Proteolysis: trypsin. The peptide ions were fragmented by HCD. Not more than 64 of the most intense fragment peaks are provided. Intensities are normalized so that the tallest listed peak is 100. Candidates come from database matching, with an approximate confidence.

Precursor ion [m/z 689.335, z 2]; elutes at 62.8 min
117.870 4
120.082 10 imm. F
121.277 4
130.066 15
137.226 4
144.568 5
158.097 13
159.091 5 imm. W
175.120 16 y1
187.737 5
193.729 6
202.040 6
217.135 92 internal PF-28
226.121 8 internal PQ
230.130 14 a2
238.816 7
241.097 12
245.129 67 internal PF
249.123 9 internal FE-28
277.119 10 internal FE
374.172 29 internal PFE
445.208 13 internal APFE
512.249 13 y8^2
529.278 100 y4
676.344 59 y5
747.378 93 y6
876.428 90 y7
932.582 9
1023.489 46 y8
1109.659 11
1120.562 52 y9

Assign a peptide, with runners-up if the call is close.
{"WAPFEAFPQER": "99%"}

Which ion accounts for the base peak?
mz=529.278; ion=y4; description=the last 4 residues (PQER), charge 1+

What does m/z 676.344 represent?
m/z 676.344 is due to y5, that is, the last 5 residues (FPQER), charge 1+.

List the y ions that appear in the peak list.
y1, y4, y5, y6, y7, y8 and y9.